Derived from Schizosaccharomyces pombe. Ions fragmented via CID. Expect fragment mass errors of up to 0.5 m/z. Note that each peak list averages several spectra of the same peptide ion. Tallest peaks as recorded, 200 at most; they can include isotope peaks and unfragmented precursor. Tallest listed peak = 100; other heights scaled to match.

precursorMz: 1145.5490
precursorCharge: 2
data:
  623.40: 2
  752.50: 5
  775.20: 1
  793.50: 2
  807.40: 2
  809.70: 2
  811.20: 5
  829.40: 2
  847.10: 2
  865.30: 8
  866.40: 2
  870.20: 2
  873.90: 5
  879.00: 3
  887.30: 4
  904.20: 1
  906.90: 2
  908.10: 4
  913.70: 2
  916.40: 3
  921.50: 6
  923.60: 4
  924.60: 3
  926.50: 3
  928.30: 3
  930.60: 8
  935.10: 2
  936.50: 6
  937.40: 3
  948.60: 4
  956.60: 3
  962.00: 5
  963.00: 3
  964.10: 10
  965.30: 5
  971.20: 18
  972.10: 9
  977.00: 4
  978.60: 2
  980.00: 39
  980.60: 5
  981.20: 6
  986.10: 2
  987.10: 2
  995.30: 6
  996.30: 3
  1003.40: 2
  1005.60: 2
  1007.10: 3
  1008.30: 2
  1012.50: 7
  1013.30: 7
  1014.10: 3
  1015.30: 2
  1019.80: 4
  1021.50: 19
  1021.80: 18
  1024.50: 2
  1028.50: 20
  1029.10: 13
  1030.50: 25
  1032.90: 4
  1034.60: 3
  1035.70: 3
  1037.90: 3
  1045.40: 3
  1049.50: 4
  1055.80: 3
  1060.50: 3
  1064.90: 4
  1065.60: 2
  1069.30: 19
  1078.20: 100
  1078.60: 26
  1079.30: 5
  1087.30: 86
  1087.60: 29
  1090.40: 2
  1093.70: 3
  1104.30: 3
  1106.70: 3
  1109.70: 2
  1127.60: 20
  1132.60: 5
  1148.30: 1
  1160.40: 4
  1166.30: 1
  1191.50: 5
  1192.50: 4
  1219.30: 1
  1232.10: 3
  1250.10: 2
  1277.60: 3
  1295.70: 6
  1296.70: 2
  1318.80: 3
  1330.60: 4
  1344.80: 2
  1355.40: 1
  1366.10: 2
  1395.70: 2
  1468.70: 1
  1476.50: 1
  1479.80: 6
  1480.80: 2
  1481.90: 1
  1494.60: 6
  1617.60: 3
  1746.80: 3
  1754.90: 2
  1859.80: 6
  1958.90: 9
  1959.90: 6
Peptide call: SDFDSC(+57.02)VAIHPTSAEELVTLV
Confidence: 0.99
Calculated monoisotopic mass: 2289.0835 Da | Cleavages seen: 11 of 20 | Source protein: Glutathione reductase (pgr1, P78965) | Protein positions: 444-464 | Protein's organism: Schizosaccharomyces pombe
Peak annotations:
811.20: b7
930.60: b17²⁺
971.20: y18²⁺
980.00: b18²⁺
995.30: b9
996.30: b9 13C
1021.50: b19-H2O²⁺
1030.50: b19²⁺
1078.20: b20-H2O²⁺
1087.30: b20²⁺
1132.60: b10
1277.60: y12-H2O
1295.70: y12
1296.70: y12 13C
1330.60: b12
1479.80: y14
1480.80: y14 13C
1617.60: b15
1746.80: b16
1859.80: b17
1958.90: b18
1959.90: b18 13C